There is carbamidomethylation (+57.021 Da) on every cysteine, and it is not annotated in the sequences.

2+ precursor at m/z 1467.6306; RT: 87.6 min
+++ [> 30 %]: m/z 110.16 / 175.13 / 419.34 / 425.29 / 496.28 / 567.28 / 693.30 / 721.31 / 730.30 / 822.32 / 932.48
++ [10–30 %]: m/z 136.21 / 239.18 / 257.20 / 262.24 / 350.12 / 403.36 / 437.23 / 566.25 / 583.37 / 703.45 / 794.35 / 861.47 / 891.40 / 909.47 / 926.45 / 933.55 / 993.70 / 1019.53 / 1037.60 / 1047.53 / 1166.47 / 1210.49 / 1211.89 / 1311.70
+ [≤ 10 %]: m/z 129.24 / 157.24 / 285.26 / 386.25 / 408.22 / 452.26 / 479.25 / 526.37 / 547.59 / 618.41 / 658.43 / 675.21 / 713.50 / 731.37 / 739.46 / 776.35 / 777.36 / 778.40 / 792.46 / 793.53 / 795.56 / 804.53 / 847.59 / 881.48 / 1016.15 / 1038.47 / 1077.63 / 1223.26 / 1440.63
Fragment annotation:
Imm-H	110.16
Imm-Y	136.21
y1-H2O	157.24
y1	175.13
y2	262.24
b3	350.12
y3-NH3	408.22
b4-H2O	419.34
y3	425.29
b4	437.23
y4-NH3	479.25
y4	496.28
b5-H2O	566.25
y5	567.28
a6	693.30
b6-H2O	703.45
b6	721.31
y6	730.30
y6 isotope	731.37
a7	794.35
b7	822.32
y7	861.47
a8	881.48
b8-H2O	891.40
b8	909.47
y8	932.48
y8 isotope	933.55
b9-H2O	1019.53
b9 or b18 2+	1037.60
y9	1047.53
b10	1166.47
y10	1210.49
y11	1311.70
y12	1440.63
Candidate sequences:
#1 DAYSFHTSQESLQETYDAMYAAYSR [99%]
Calculated mass: 2933.2450 Da
Matched intensity: 77%
Backbone bonds with an ion: 18 of 24
Residues the ladder does not order: D1-Y3, F5-H6, Q9-E10, S11-Q13

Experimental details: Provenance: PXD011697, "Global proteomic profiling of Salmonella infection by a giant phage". The sample was sourced from Salmonella phage SPN3US. Conditions of this sample: material: cells; medium: M9CA medium with glucose. The enzyme used for digestion was trypsin. The mass spectrometer used for acquisition was Orbitrap Fusion Lumos. Fragments were measured at unit resolution, so match them within 0.5 m/z.